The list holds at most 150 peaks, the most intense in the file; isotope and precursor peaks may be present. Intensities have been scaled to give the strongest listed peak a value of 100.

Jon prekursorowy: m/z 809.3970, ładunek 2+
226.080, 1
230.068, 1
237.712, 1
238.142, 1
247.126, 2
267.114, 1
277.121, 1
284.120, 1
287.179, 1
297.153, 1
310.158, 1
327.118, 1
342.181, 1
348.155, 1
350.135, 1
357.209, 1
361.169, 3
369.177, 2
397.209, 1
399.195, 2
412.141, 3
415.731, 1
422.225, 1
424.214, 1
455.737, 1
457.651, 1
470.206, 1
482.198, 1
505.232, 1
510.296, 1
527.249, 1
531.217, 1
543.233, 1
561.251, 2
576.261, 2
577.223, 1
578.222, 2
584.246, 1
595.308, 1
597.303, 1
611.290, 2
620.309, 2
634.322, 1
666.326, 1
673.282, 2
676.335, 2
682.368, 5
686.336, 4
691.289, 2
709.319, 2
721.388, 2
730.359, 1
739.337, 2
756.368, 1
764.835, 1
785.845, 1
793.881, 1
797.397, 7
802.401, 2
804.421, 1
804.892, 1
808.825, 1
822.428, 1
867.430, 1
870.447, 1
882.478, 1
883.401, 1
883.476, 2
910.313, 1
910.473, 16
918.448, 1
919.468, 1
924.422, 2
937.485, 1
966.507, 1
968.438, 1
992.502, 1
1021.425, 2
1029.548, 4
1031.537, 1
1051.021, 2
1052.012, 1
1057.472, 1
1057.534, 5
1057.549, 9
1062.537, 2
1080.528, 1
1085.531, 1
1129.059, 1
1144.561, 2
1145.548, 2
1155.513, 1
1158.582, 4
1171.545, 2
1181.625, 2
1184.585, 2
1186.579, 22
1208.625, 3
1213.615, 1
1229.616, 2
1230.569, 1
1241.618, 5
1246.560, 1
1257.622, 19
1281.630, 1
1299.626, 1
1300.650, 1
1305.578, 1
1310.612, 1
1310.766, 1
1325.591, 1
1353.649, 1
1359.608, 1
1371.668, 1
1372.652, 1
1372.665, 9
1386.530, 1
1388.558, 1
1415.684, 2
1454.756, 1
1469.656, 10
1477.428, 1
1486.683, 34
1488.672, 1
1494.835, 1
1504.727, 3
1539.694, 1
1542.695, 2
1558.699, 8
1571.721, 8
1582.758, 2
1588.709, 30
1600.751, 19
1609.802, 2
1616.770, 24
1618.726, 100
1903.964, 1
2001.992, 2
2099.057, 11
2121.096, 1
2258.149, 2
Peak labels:
m/z 247.126: y2+
m/z 361.169: y3+
m/z 561.251: y5+
m/z 682.368: b6+
m/z 797.397: b7+
m/z 399.195: b7++
m/z 910.473: b8+
m/z 455.737: b8++
m/z 1057.549: b9+
m/z 1186.579: b10+
m/z 1257.622: b11+
m/z 1371.668: b12+
m/z 686.336: b12++
m/z 1486.683: b13+
m/z 543.233: y5-H2O+
m/z 691.289: y6-NH3+
m/z 620.309: b11-H2O++
m/z 1353.649: b12-H2O+
m/z 1469.656: b13-NH3+
m/z 882.478: a8+
m/z 1029.548: a9+
m/z 1158.582: a10+
m/z 1229.616: a11+
m/z 348.155: int FEA
m/z 739.337: int PHDIFE
Best hit: YGVKPHDIFEANDL
Est. probability: 0.99
Lower-ranked matches: nothing close
PTMs: none; Formula: C74H108N18O23; Calculated monoisotopic mass: 1616.7835 Da; Backbone bonds with an ion: 8 of 13; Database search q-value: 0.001; From protein: Calponin-1 (Cnn1, Q08091); Protein positions: 98-111; Organism: Mus musculus; Order taken from the database: Y1-H6

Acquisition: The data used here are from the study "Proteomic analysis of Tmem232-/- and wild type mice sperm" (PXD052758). Biological source: Mus musculus. Cleavage enzyme: trypsin. The mass spectrometer was timsTOF Pro. Processing: isotope clusters collapsed and converted to charge 1; other peaks left as measured.